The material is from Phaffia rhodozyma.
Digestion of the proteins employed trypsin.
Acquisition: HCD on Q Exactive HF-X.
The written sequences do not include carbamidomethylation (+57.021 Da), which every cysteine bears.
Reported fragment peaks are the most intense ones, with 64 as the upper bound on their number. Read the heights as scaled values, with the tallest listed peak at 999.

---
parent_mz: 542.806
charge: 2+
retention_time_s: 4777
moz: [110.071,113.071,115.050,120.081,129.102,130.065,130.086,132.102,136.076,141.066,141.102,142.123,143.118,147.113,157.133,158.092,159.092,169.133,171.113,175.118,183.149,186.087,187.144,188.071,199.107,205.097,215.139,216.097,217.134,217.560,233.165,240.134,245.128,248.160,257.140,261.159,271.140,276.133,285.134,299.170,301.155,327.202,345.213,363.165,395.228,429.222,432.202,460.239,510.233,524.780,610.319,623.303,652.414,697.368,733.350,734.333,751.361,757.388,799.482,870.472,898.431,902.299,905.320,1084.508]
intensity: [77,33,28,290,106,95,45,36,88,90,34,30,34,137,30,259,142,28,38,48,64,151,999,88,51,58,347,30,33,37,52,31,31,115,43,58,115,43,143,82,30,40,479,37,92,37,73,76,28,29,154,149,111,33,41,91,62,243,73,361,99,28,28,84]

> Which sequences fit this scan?
- TIIFSQFTK | confident

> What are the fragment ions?
y1 147.113 | y2 248.160 | y3 395.228 | y5 610.319 | y6 757.388 | y7 870.472 | b2 215.139 | y1-H2O 129.102 | y1-NH3 130.086 | a2 187.144 | int(SQ) 216.097 | int(IF-CO) 233.165 | int(IF) 261.159 | int(QF) 276.133 | int(FSQ) 363.165 | int(FSQF) 510.233 | imm(F) 120.081